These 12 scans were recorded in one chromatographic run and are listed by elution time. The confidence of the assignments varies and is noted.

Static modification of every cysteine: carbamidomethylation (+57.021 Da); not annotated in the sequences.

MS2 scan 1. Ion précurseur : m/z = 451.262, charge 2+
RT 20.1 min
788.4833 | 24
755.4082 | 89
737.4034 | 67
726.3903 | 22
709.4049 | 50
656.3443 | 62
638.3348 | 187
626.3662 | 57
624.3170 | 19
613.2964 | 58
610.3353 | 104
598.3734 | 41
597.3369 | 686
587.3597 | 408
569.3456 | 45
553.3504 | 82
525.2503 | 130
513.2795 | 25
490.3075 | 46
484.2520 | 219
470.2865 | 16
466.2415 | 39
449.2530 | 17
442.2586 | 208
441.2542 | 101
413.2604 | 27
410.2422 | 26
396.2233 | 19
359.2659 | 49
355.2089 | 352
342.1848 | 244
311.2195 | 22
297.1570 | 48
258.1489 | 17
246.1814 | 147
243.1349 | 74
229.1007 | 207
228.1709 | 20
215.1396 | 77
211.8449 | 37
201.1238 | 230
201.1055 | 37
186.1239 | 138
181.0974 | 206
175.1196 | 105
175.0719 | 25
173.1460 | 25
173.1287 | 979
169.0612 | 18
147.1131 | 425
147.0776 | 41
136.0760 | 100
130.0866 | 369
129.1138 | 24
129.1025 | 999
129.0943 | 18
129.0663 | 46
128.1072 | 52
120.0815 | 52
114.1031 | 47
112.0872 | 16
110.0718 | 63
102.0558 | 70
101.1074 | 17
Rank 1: EGKPMIVK [0.95]
Molecular formula: C40H72N10O11S
Measured neutral mass: 900.509 Da
Order taken from the database: E1-K3
Fragment matches:
788.4833 | 24 (?)
755.4082 | 89 (b7)
737.4034 | 67 (b7-H2O)
726.3903 | 22 (?)
709.4049 | 50 (?)
656.3443 | 62 (b6)
638.3348 | 187 (b6-H2O)
626.3662 | 57 (?)
624.3170 | 19 (?)
613.2964 | 58 (?)
610.3353 | 104 (?)
598.3734 | 41 (?)
597.3369 | 686 (?)
587.3597 | 408 (y5)
569.3456 | 45 (?)
553.3504 | 82 (?)
525.2503 | 130 (b5-H2O)
513.2795 | 25 (?)
490.3075 | 46 (y4)
484.2520 | 219 (?)
470.2865 | 16 (?)
466.2415 | 39 (?)
449.2530 | 17 (?)
442.2586 | 208 (parent-H2O 2+)
441.2542 | 101 (PMIV internal)
413.2604 | 27 (?)
410.2422 | 26 (?)
396.2233 | 19 (?)
359.2659 | 49 (y3)
355.2089 | 352 (?)
342.1848 | 244 (PMI internal)
311.2195 | 22 (?)
297.1570 | 48 (b3-H2O)
258.1489 | 17 (?)
246.1814 | 147 (y2)
243.1349 | 74 (?)
229.1007 | 207 (?)
228.1709 | 20 (y2-H2O)
215.1396 | 77 (?)
211.8449 | 37 (?)
201.1238 | 230 (?)
201.1055 | 37 (?)
186.1239 | 138 (?)
181.0974 | 206 (?)
175.1196 | 105 (?)
175.0719 | 25 (?)
173.1460 | 25 (?)
173.1287 | 979 (?)
169.0612 | 18 (b2-H2O)
147.1131 | 425 (y1)
147.0776 | 41 (?)
136.0760 | 100 (?)
130.0866 | 369 (y1-NH3)
129.1138 | 24 (?)
129.1025 | 999 (y1-H2O)
129.0943 | 18 (?)
129.0663 | 46 (?)
128.1072 | 52 (?)
120.0815 | 52 (?)
114.1031 | 47 (?)
112.0872 | 16 (?)
110.0718 | 63 (?)
102.0558 | 70 (a1)
101.1074 | 17 (Imm-K)

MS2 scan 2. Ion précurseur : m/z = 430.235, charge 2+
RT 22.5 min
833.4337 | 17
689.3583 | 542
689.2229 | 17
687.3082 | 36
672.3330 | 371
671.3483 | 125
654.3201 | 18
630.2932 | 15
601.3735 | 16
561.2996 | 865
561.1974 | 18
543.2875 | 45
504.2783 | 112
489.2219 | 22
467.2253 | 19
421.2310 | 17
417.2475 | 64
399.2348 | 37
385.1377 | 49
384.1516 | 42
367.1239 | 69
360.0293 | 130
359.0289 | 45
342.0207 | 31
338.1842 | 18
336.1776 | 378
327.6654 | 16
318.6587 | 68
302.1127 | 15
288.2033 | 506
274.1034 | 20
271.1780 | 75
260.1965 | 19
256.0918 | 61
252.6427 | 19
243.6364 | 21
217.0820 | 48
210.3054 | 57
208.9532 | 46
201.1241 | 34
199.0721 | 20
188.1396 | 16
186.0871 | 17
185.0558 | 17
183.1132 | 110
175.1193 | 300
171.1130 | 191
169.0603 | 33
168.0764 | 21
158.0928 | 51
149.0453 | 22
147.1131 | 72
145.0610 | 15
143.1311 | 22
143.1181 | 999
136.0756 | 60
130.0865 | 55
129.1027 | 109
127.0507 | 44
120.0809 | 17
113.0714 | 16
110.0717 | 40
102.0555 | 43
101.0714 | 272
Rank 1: GIQDWIK [0.45]
Measured neutral mass: 858.455 Da
Fragment matches:
833.4337 | 17 (?)
689.3583 | 542 (y5)
689.2229 | 17 (?)
687.3082 | 36 (?)
672.3330 | 371 (y5-NH3)
671.3483 | 125 (y5-H2O)
654.3201 | 18 (?)
630.2932 | 15 (?)
601.3735 | 16 (?)
561.2996 | 865 (y4)
561.1974 | 18 (?)
543.2875 | 45 (y4-H2O)
504.2783 | 112 (?)
489.2219 | 22 (?)
467.2253 | 19 (?)
421.2310 | 17 (parent-H2O 2+)
417.2475 | 64 (?)
399.2348 | 37 (?)
385.1377 | 49 (?)
384.1516 | 42 (?)
367.1239 | 69 (?)
360.0293 | 130 (?)
359.0289 | 45 (?)
342.0207 | 31 (?)
338.1842 | 18 (?)
336.1776 | 378 (y5-H2O 2+)
327.6654 | 16 (?)
318.6587 | 68 (?)
302.1127 | 15 (DW internal)
288.2033 | 506 (?)
274.1034 | 20 (?)
271.1780 | 75 (a3)
260.1965 | 19 (y2)
256.0918 | 61 (?)
252.6427 | 19 (?)
243.6364 | 21 (?)
217.0820 | 48 (?)
210.3054 | 57 (?)
208.9532 | 46 (?)
201.1241 | 34 (?)
199.0721 | 20 (?)
188.1396 | 16 (?)
186.0871 | 17 (?)
185.0558 | 17 (?)
183.1132 | 110 (?)
175.1193 | 300 (?)
171.1130 | 191 (b2)
169.0603 | 33 (?)
168.0764 | 21 (?)
158.0928 | 51 (?)
149.0453 | 22 (?)
147.1131 | 72 (y1)
145.0610 | 15 (?)
143.1311 | 22 (?)
143.1181 | 999 (a2)
136.0756 | 60 (?)
130.0865 | 55 (y1-NH3)
129.1027 | 109 (y1-H2O)
127.0507 | 44 (?)
120.0809 | 17 (?)
113.0714 | 16 (?)
110.0717 | 40 (?)
102.0555 | 43 (?)
101.0714 | 272 (Imm-Q)

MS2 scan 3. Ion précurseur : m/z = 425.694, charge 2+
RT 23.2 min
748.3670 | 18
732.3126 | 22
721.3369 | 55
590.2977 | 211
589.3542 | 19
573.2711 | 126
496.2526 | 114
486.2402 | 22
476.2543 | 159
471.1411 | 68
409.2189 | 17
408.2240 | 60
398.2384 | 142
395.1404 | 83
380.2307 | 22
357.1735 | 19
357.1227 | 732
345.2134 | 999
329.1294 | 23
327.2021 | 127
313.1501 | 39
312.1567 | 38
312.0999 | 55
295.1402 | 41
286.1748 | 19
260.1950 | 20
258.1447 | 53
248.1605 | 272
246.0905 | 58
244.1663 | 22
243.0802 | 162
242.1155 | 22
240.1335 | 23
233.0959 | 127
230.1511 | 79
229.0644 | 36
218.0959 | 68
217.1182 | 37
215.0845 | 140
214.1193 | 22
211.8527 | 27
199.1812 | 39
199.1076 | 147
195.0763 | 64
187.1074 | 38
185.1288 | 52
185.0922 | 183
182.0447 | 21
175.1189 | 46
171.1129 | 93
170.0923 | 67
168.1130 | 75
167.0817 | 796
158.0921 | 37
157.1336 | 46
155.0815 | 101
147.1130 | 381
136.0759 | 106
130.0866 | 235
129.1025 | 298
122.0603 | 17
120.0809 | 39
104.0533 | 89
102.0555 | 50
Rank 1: EMNMPTK [0.99]
Molecular formula: C34H59N9O12S2
Measured neutral mass: 849.373 Da
Order taken from the database: none
Fragment matches:
748.3670 | 18 (?)
732.3126 | 22 (?)
721.3369 | 55 (y6)
590.2977 | 211 (y5)
589.3542 | 19 (?)
573.2711 | 126 (y5-NH3)
496.2526 | 114 (?)
486.2402 | 22 (?)
476.2543 | 159 (y4)
471.1411 | 68 (?)
409.2189 | 17 (?)
408.2240 | 60 (?)
398.2384 | 142 (?)
395.1404 | 83 (?)
380.2307 | 22 (?)
357.1735 | 19 (?)
357.1227 | 732 (b3-H2O)
345.2134 | 999 (y3)
329.1294 | 23 (?)
327.2021 | 127 (y3-H2O)
313.1501 | 39 (?)
312.1567 | 38 (?)
312.0999 | 55 (?)
295.1402 | 41 (?)
286.1748 | 19 (?)
260.1950 | 20 (?)
258.1447 | 53 (?)
248.1605 | 272 (y2)
246.0905 | 58 (MN internal)
244.1663 | 22 (?)
243.0802 | 162 (b2-H2O)
242.1155 | 22 (?)
240.1335 | 23 (?)
233.0959 | 127 (a2)
230.1511 | 79 (y2-H2O)
229.0644 | 36 (?)
218.0959 | 68 (MN-CO internal)
217.1182 | 37 (?)
215.0845 | 140 (?)
214.1193 | 22 (?)
211.8527 | 27 (?)
199.1812 | 39 (?)
199.1076 | 147 (PT internal)
195.0763 | 64 (?)
187.1074 | 38 (?)
185.1288 | 52 (?)
185.0922 | 183 (?)
182.0447 | 21 (?)
175.1189 | 46 (?)
171.1129 | 93 (PT-CO internal)
170.0923 | 67 (?)
168.1130 | 75 (?)
167.0817 | 796 (?)
158.0921 | 37 (?)
157.1336 | 46 (?)
155.0815 | 101 (?)
147.1130 | 381 (y1)
136.0759 | 106 (?)
130.0866 | 235 (y1-NH3)
129.1025 | 298 (y1-H2O)
122.0603 | 17 (?)
120.0809 | 39 (?)
104.0533 | 89 (Imm-M)
102.0555 | 50 (a1)

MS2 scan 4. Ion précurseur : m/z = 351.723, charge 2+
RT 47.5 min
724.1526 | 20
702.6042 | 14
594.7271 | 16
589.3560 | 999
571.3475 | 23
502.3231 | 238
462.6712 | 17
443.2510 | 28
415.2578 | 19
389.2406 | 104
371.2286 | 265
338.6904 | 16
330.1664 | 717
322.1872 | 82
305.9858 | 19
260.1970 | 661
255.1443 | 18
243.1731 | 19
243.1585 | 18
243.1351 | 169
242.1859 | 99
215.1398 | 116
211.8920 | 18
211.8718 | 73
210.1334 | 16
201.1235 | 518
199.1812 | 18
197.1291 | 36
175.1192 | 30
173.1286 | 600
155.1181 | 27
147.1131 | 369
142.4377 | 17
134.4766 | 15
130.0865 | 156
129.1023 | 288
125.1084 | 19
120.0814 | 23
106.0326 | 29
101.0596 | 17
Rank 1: no reliable match
Measured neutral mass: 701.431 Da

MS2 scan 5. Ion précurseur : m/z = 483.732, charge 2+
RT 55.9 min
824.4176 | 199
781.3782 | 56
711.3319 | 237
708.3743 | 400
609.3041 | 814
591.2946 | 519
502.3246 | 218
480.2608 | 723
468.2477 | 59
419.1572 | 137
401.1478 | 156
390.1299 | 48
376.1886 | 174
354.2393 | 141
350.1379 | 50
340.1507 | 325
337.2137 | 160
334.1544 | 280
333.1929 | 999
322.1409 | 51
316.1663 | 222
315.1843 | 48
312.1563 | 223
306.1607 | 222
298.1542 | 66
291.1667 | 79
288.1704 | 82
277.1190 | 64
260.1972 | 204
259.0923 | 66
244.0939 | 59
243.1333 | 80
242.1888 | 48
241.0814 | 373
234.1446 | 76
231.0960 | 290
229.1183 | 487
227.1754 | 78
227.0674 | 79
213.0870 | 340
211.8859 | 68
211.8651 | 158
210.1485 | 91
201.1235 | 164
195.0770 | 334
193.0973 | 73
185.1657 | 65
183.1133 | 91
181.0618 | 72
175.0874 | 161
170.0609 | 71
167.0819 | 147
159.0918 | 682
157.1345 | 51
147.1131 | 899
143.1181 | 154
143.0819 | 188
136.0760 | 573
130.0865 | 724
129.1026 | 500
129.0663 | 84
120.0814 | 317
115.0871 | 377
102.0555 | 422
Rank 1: EEVEFWK [0.90]
Molecular formula: C46H63N9O14
Measured neutral mass: 965.449 Da
Order taken from the database: none
Fragment matches:
824.4176 | 199 (?)
781.3782 | 56 (?)
711.3319 | 237 (?)
708.3743 | 400 (y5)
609.3041 | 814 (y4)
591.2946 | 519 (y4-H2O)
502.3246 | 218 (?)
480.2608 | 723 (y3)
468.2477 | 59 (?)
419.1572 | 137 (?)
401.1478 | 156 (?)
390.1299 | 48 (?)
376.1886 | 174 (VEF internal)
354.2393 | 141 (?)
350.1379 | 50 (?)
340.1507 | 325 (b3-H2O)
337.2137 | 160 (?)
334.1544 | 280 (FW internal)
333.1929 | 999 (y2)
322.1409 | 51 (?)
316.1663 | 222 (y2-NH3)
315.1843 | 48 (y2-H2O)
312.1563 | 223 (?)
306.1607 | 222 (FW-CO internal)
298.1542 | 66 (?)
291.1667 | 79 (?)
288.1704 | 82 (?)
277.1190 | 64 (EF internal)
260.1972 | 204 (?)
259.0923 | 66 (b2)
244.0939 | 59 (?)
243.1333 | 80 (?)
242.1888 | 48 (?)
241.0814 | 373 (b2-H2O)
234.1446 | 76 (?)
231.0960 | 290 (a2)
229.1183 | 487 (EV internal)
227.1754 | 78 (?)
227.0674 | 79 (?)
213.0870 | 340 (?)
211.8859 | 68 (?)
211.8651 | 158 (?)
210.1485 | 91 (?)
201.1235 | 164 (EV-CO internal)
195.0770 | 334 (?)
193.0973 | 73 (?)
185.1657 | 65 (?)
183.1133 | 91 (?)
181.0618 | 72 (?)
175.0874 | 161 (?)
170.0609 | 71 (?)
167.0819 | 147 (?)
159.0918 | 682 (Imm-W)
157.1345 | 51 (?)
147.1131 | 899 (y1)
143.1181 | 154 (?)
143.0819 | 188 (?)
136.0760 | 573 (?)
130.0865 | 724 (y1-NH3)
129.1026 | 500 (y1-H2O)
129.0663 | 84 (?)
120.0814 | 317 (Imm-F)
115.0871 | 377 (?)
102.0555 | 422 (a1)

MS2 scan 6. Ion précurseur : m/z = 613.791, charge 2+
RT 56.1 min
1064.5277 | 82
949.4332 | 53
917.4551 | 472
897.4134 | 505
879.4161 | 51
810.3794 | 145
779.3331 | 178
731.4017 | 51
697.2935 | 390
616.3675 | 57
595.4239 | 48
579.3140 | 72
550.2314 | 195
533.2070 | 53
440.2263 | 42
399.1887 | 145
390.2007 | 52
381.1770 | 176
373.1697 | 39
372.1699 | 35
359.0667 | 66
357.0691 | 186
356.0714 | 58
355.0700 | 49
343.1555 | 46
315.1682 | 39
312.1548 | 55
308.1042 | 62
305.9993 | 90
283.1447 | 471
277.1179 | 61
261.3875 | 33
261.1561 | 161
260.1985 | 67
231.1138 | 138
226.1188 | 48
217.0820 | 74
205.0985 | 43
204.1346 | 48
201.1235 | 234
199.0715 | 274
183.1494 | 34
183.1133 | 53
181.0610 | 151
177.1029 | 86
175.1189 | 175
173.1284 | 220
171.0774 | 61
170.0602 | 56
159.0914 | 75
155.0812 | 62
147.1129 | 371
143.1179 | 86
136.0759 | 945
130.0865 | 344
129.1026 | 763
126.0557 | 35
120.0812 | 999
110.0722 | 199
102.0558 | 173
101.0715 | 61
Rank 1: ESISLFCENK [0.99]
Molecular formula: C52H83N13O19S
Measured neutral mass: 1225.567 Da
Order taken from the database: E1-S2
Fragment matches:
1064.5277 | 82 (?)
949.4332 | 53 (?)
917.4551 | 472 (?)
897.4134 | 505 (y7)
879.4161 | 51 (?)
810.3794 | 145 (y6)
779.3331 | 178 (?)
731.4017 | 51 (?)
697.2935 | 390 (y5)
616.3675 | 57 (?)
595.4239 | 48 (?)
579.3140 | 72 (?)
550.2314 | 195 (y4)
533.2070 | 53 (y4-NH3)
440.2263 | 42 (?)
399.1887 | 145 (b4-H2O)
390.2007 | 52 (y3)
381.1770 | 176 (?)
373.1697 | 39 (y3-NH3)
372.1699 | 35 (?)
359.0667 | 66 (?)
357.0691 | 186 (?)
356.0714 | 58 (?)
355.0700 | 49 (?)
343.1555 | 46 (?)
315.1682 | 39 (?)
312.1548 | 55 (b3-H2O)
308.1042 | 62 (?)
305.9993 | 90 (?)
283.1447 | 471 (?)
277.1179 | 61 (?)
261.3875 | 33 (?)
261.1561 | 161 (y2)
260.1985 | 67 (?)
231.1138 | 138 (?)
226.1188 | 48 (?)
217.0820 | 74 (b2)
205.0985 | 43 (?)
204.1346 | 48 (?)
201.1235 | 234 (?)
199.0715 | 274 (b2-H2O)
183.1494 | 34 (?)
183.1133 | 53 (?)
181.0610 | 151 (?)
177.1029 | 86 (?)
175.1189 | 175 (?)
173.1284 | 220 (?)
171.0774 | 61 (?)
170.0602 | 56 (?)
159.0914 | 75 (?)
155.0812 | 62 (?)
147.1129 | 371 (y1)
143.1179 | 86 (?)
136.0759 | 945 (?)
130.0865 | 344 (y1-NH3)
129.1026 | 763 (y1-H2O)
126.0557 | 35 (?)
120.0812 | 999 (Imm-F)
110.0722 | 199 (?)
102.0558 | 173 (a1)
101.0715 | 61 (?)

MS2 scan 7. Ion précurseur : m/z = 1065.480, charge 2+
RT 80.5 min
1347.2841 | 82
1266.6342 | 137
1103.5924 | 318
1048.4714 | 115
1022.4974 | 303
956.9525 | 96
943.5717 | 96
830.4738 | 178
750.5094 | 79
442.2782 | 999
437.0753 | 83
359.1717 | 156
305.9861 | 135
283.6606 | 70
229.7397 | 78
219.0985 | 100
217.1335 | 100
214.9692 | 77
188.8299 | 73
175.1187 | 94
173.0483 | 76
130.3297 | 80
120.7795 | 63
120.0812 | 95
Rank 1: GCPFNCQYCLSSTIPGLR [0.90]
Molecular formula: C90H140N26O28S3
Measured neutral mass: 2128.945 Da
Order taken from the database: G1-C2, P3-Q7, S11-I14, P15-L17
Fragment matches:
1347.2841 | 82 (?)
1266.6342 | 137 (y11)
1103.5924 | 318 (y10)
1048.4714 | 115 (?)
1022.4974 | 303 (?)
956.9525 | 96 (y16 2+)
943.5717 | 96 (y9)
830.4738 | 178 (y8)
750.5094 | 79 (?)
442.2782 | 999 (y4)
437.0753 | 83 (?)
359.1717 | 156 (PFN internal)
305.9861 | 135 (?)
283.6606 | 70 (?)
229.7397 | 78 (?)
219.0985 | 100 (?)
217.1335 | 100 (?)
214.9692 | 77 (?)
188.8299 | 73 (?)
175.1187 | 94 (y1)
173.0483 | 76 (?)
130.3297 | 80 (?)
120.7795 | 63 (?)
120.0812 | 95 (Imm-F)

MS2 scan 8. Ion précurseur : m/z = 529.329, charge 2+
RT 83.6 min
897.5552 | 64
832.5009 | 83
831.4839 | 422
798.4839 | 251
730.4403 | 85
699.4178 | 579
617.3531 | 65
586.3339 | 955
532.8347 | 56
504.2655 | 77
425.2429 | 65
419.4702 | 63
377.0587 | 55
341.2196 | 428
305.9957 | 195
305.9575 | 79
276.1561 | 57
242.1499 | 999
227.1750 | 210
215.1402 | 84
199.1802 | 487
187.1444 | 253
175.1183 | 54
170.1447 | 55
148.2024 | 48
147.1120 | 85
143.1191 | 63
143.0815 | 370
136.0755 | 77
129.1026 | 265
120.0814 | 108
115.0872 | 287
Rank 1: IITLLDLEK [0.95]
Molecular formula: C49H88N10O15
Measured neutral mass: 1056.643 Da
Order taken from the database: D6-L7
Fragment matches:
897.5552 | 64 (?)
832.5009 | 83 (?)
831.4839 | 422 (y7)
798.4839 | 251 (?)
730.4403 | 85 (y6)
699.4178 | 579 (?)
617.3531 | 65 (y5)
586.3339 | 955 (?)
532.8347 | 56 (?)
504.2655 | 77 (y4)
425.2429 | 65 (?)
419.4702 | 63 (?)
377.0587 | 55 (?)
341.2196 | 428 (?)
305.9957 | 195 (?)
305.9575 | 79 (?)
276.1561 | 57 (y2)
242.1499 | 999 (?)
227.1750 | 210 (b2)
215.1402 | 84 (?)
199.1802 | 487 (a2)
187.1444 | 253 (?)
175.1183 | 54 (?)
170.1447 | 55 (?)
148.2024 | 48 (?)
147.1120 | 85 (y1)
143.1191 | 63 (?)
143.0815 | 370 (?)
136.0755 | 77 (?)
129.1026 | 265 (y1-H2O)
120.0814 | 108 (?)
115.0872 | 287 (?)

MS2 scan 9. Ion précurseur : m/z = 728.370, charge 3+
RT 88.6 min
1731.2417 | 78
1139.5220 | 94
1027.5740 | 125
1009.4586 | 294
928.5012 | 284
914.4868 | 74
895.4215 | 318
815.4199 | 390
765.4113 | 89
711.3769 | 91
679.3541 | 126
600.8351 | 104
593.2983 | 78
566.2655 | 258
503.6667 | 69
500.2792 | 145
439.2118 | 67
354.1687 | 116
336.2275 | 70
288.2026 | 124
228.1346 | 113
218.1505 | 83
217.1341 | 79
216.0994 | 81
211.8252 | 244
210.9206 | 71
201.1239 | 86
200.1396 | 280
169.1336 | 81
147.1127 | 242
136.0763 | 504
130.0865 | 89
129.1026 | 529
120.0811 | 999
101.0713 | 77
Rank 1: LSDKLEEIVFNDTICSATK [0.98]
Molecular formula: C94H155N23O34S
Measured neutral mass: 2182.088 Da
Order taken from the database: L1-S2, D3-E7, D12-T13, C15-T18
Fragment matches:
1731.2417 | 78 (?)
1139.5220 | 94 (y10-NH3)
1027.5740 | 125 (b9)
1009.4586 | 294 (y9)
928.5012 | 284 (b8)
914.4868 | 74 (?)
895.4215 | 318 (y8)
815.4199 | 390 (b7)
765.4113 | 89 (?)
711.3769 | 91 (?)
679.3541 | 126 (y6)
600.8351 | 104 (?)
593.2983 | 78 (?)
566.2655 | 258 (y5)
503.6667 | 69 (?)
500.2792 | 145 (?)
439.2118 | 67 (y8-H2O 2+)
354.1687 | 116 (?)
336.2275 | 70 (?)
288.2026 | 124 (?)
228.1346 | 113 (?)
218.1505 | 83 (?)
217.1341 | 79 (?)
216.0994 | 81 (?)
211.8252 | 244 (?)
210.9206 | 71 (?)
201.1239 | 86 (b2)
200.1396 | 280 (?)
169.1336 | 81 (?)
147.1127 | 242 (y1)
136.0763 | 504 (?)
130.0865 | 89 (y1-NH3)
129.1026 | 529 (y1-H2O)
120.0811 | 999 (Imm-F)
101.0713 | 77 (?)

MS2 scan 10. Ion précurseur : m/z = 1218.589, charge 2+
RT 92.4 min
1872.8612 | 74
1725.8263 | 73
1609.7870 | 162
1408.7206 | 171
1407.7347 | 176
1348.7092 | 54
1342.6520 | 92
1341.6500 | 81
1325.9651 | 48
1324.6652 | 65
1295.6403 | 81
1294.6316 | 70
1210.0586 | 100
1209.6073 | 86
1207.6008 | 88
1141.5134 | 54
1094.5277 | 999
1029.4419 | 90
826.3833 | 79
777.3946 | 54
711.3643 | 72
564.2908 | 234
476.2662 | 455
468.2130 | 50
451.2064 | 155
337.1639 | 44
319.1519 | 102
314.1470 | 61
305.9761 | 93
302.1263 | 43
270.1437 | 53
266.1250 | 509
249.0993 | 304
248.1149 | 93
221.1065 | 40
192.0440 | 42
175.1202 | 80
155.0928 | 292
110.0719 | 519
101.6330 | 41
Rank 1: no reliable match
Measured neutral mass: 2435.163 Da

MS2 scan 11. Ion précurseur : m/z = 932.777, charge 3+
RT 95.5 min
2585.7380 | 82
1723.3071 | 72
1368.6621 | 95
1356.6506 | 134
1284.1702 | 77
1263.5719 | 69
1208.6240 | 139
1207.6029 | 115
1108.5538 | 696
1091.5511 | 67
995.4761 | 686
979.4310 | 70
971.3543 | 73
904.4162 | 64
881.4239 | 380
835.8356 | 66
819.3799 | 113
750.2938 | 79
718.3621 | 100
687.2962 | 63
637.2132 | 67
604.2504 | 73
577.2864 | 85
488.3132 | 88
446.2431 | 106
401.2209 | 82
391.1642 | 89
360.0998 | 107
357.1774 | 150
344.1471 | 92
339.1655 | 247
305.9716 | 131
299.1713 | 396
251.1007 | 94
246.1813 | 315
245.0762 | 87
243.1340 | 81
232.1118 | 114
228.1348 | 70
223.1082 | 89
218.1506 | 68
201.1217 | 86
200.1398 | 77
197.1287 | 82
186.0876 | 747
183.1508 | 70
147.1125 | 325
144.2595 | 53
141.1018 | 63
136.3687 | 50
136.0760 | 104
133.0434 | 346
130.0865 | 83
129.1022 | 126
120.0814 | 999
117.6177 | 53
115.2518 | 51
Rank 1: unidentified
Measured neutral mass: 2795.309 Da

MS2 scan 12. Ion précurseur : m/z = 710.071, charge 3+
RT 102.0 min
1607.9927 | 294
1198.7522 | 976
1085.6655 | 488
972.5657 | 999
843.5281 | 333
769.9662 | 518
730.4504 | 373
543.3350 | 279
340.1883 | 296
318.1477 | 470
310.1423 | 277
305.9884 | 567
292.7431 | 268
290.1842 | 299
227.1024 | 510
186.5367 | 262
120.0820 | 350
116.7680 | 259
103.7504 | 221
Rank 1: IGM(+15.99)VSSPEIILEIVENLKK [0.90]
Molecular formula: C95H166N22O30S
Measured neutral mass: 2127.191 Da
Order taken from the database: I1-M3, V4-I9, V14-K19
Fragment matches:
1607.9927 | 294 (?)
1198.7522 | 976 (y10)
1085.6655 | 488 (y9)
972.5657 | 999 (y8)
843.5281 | 333 (y7)
769.9662 | 518 (?)
730.4504 | 373 (y6)
543.3350 | 279 (y9 2+)
340.1883 | 296 (PEI internal)
318.1477 | 470 (b3)
310.1423 | 277 (?)
305.9884 | 567 (?)
292.7431 | 268 (?)
290.1842 | 299 (?)
227.1024 | 510 (PE internal)
186.5367 | 262 (?)
120.0820 | 350 (?)
116.7680 | 259 (?)
103.7504 | 221 (?)

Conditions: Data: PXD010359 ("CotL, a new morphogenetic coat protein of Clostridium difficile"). The sample was prepared from Clostridioides difficile 630. Conditions of this sample: strain: 630; material: spores; extract: total spore proteins, urea 8 M. The protease used was trypsin. Acquisition details: instrument Q Exactive HF, fragmentation HCD.